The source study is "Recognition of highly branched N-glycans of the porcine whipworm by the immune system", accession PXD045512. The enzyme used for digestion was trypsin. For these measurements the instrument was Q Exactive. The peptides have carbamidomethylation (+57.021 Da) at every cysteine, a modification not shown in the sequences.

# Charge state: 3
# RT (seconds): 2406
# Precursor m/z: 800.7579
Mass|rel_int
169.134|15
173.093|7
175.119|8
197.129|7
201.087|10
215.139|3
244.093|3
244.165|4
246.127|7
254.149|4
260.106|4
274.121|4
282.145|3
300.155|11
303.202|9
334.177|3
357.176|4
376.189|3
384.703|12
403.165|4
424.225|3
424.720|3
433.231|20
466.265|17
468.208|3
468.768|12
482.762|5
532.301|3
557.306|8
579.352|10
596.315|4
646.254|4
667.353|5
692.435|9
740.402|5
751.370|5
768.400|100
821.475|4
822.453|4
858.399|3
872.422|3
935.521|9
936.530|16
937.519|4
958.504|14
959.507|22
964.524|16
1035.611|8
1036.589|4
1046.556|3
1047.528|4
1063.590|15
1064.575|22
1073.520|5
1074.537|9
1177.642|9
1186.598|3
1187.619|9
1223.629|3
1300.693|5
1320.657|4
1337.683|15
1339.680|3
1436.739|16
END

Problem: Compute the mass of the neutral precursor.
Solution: The m/z less the proton mass (1.00728), all multiplied by 3, is 2399.252 Da.

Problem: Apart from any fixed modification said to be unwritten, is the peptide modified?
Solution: No, nothing to report.

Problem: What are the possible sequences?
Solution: TAIRDPNPVVCLENELLYGVK [confident]

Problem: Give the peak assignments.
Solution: [(303.202, "y3"), (466.265, "y4"), (579.352, "y5"), (692.435, "y6"), (821.475, "y7"), (935.521, "y8"), (1064.575, "y9"), (1177.642, "y10"), (1337.683, "y11"), (1436.739, "y12"), (173.093, "b2"), (557.306, "b5"), (768.400, "b7"), (384.703, "b7^2"), (433.231, "b8^2"), (964.524, "b9"), (482.762, "b9^2"), (1063.590, "b10"), (532.301, "b10^2"), (1223.629, "b11"), (1047.528, "y9-NH3"), (1320.657, "y11-NH3"), (751.370, "b7-NH3"), (376.189, "b7-NH3^2"), (424.225, "b8-H2O^2"), (424.720, "b8-NH3^2"), (1046.556, "b10-NH3"), (959.507, "b17-NH3^2"), (740.402, "a7"), (936.530, "a9"), (169.134, "int(PV-CO)"), (197.129, "int(PV)"), (244.093, "int(EN)"), (246.127, "int(CL-CO)"), (260.106, "int(VC)"), (274.121, "int(CL)"), (334.177, "int(LYG)"), (357.176, "int(LEN)"), (403.165, "int(CLE)")]

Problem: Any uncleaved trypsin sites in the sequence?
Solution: 1, on the C-terminal side of R4.